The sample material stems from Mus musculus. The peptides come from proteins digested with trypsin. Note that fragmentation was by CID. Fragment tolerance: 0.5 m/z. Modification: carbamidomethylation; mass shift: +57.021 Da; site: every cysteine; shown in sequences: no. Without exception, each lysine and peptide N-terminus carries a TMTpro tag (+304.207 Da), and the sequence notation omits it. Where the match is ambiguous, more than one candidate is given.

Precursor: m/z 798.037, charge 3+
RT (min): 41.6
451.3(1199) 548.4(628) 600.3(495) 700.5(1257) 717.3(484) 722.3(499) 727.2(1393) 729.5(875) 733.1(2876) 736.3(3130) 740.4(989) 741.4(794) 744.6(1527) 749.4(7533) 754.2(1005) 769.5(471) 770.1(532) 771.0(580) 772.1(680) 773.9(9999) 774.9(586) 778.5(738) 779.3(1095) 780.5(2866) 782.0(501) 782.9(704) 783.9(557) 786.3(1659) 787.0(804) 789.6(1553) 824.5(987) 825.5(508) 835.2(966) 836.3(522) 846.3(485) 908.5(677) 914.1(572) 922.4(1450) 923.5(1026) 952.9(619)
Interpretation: ASSGDISPYDNNS[Phospho]PVLSER
Probability correct: 75%
Other possibilities: ASSGDISPYDNNSPVLS[Phospho]ER, probability 5%
Protein's organism: Mus musculus | Measured neutral mass: 2391.089 Da
Explained peaks (best match): 736.3 y12^2, 922.4 b7, 700.5 y6, 779.3 y13^2, 923.5 b7 13C, 835.2 b6, 787.0 y14-98^2, 548.4 y9^2, 836.3 b6 13C, 722.3 b5, 846.3 b14-98^2, 769.5 y7-98